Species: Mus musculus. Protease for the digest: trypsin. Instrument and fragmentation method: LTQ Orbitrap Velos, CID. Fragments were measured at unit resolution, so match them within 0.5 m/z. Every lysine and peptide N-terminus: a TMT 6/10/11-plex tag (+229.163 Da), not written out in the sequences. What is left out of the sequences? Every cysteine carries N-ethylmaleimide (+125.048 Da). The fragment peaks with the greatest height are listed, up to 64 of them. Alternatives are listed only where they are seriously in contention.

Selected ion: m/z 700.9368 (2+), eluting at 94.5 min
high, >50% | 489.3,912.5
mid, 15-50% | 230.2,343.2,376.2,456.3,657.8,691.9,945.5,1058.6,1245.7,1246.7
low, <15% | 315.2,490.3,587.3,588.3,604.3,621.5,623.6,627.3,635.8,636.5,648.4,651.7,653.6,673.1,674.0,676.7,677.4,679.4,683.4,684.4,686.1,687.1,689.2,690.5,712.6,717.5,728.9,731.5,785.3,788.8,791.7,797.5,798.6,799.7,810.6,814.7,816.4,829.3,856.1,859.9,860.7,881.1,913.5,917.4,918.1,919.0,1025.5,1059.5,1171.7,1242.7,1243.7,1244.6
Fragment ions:
y1: 376.2
y2: 489.3
y3: 604.3
y4: 717.5
y5: 945.5
y6: 1058.6
b1: 343.2
b2: 456.3
b3: 684.4
b4: 797.5
b5: 912.5
b6: 1025.5
y3-NH3: 587.3
a1: 315.2
prec-H2O²⁺: 691.9
y2 M+1: 490.3
b5 M+1: 913.5
y6 M+1: 1059.5
Best candidate: IICLDLK (99%)
Theoretical neutral mass: 1399.8515 Da
Precursor error: +5.4 ppm
Explained intensity: 52%
Bond coverage: 6 of 6
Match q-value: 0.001
Protein match: Ubiquitin-associated domain-containing protein 2 (Ubac2, Q8R1K1)
Precursor neutral mass: 1399.859 Da
Order taken from the database: none